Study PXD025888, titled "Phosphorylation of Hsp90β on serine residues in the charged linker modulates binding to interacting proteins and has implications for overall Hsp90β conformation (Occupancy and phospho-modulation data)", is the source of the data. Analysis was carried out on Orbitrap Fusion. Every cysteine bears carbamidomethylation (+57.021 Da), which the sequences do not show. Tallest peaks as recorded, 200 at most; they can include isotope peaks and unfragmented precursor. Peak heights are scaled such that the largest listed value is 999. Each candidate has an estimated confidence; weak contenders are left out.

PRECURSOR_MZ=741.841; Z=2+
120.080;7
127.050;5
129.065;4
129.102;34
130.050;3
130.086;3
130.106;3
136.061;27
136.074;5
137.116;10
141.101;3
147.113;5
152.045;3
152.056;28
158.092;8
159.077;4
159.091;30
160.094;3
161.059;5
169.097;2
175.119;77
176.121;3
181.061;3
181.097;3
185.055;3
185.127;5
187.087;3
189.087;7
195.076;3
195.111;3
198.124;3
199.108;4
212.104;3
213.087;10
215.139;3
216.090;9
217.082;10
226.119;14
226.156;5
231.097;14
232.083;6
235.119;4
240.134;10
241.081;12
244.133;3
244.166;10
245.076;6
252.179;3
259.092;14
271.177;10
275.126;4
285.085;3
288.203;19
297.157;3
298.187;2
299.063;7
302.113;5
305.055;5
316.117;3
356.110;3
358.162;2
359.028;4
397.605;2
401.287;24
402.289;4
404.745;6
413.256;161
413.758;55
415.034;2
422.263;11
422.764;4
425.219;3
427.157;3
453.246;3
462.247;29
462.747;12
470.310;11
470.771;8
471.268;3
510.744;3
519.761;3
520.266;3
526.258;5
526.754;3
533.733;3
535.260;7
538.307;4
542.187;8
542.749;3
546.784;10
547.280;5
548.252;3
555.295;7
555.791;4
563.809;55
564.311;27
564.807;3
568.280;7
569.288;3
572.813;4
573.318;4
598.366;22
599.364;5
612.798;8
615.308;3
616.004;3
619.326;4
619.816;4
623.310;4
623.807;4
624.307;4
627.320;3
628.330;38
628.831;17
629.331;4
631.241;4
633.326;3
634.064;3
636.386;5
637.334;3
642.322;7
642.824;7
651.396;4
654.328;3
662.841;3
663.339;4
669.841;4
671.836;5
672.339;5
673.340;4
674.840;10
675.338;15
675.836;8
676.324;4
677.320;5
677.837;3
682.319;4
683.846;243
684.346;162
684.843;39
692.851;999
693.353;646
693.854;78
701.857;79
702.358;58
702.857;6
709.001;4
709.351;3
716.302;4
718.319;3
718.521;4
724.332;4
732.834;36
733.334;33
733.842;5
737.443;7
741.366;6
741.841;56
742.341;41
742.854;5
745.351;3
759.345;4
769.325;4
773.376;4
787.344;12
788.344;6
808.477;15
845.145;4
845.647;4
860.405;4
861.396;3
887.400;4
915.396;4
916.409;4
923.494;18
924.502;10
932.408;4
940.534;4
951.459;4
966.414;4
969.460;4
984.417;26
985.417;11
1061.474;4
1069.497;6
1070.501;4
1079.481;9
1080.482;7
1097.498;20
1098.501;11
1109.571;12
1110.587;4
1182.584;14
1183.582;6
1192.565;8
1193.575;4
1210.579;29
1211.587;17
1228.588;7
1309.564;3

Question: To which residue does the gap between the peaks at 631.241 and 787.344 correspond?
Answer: Taking the difference yields 156.103, in agreement with arginine (R), residue mass 156.101.

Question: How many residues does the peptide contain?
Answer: A total of 11 residues.

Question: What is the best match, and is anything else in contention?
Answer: EEWDARQS(ph)IIR
Confidence: 99%
Also possible: none found

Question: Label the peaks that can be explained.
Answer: 175.12 -> y_1 | 288.20 -> y_2 | 401.29 -> y_3 | 568.28 -> y_4 | 462.25 -> y_7^2 | 519.76 -> y_8^2 | 612.80 -> y_9^2 | 677.32 -> y_10^2 | 259.09 -> b_2 | 631.24 -> b_5 | 787.34 -> b_6 | 915.40 -> b_7 | 158.09 -> y_1-NH3 | 271.18 -> y_2-NH3 | 470.31 -> y_4-H3PO4 | 598.37 -> y_5-H3PO4 | 413.26 -> y_7-H3PO4^2 | 940.53 -> y_8-H3PO4 | 470.77 -> y_8-H3PO4^2 | 563.81 -> y_9-H3PO4^2 | 628.33 -> y_10-H3PO4^2 | 241.08 -> b_2-H2O | 427.16 -> b_3-H2O | 542.19 -> b_4-H2O | 769.33 -> b_6-H2O | 984.42 -> b_8-H3PO4 | 1097.50 -> b_9-H3PO4 | 1210.58 -> b_10-H3PO4 | 231.10 -> a_2 | 759.35 -> a_6 | 887.40 -> a_7 | 692.85 -> p-H3PO4^2 | 732.83 -> p-H2O^2 | 741.84 -> p^2 | 302.11 -> internal WD | 159.09 -> imm(W) | 160.09 -> imm(W)+i | 176.12 -> y_1+i | 402.29 -> y_3+i | 413.76 -> y_7-H3PO4^2+i | 462.75 -> y_7^2+i | 471.27 -> y_8-H3PO4^2+i | 520.27 -> y_8^2+i | 564.31 -> y_9-H3PO4^2+i | 564.81 -> y_9-H3PO4^2+2i | 569.29 -> y_4+i | 599.36 -> y_5-H3PO4+i | 628.83 -> y_10-H3PO4^2+i | 629.33 -> y_10-H3PO4^2+2i | 693.35 -> p-H3PO4^2+i | 693.85 -> p-H3PO4^2+2i | 733.33 -> p-H2O^2+i | 733.84 -> p-H2O^2+2i | 742.34 -> p^2+i | 742.85 -> p^2+2i | 788.34 -> b_6+i | 916.41 -> b_7+i | 985.42 -> b_8-H3PO4+i | 1098.50 -> b_9-H3PO4+i | 1211.59 -> b_10-H3PO4+i

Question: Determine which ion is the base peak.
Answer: The peak at m/z 692.851 is the ion p-H3PO4^2, which here means the whole peptide after loss of phosphoric acid.

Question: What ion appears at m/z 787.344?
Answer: At m/z 787.344: b_6, corresponding to the first 6 residues (EEWDAR), charge 1+.

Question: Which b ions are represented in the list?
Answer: b2, b5, b6 and b7.

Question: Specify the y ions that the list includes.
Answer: y1, y2, y3, y4, y7, y8, y9 and y10.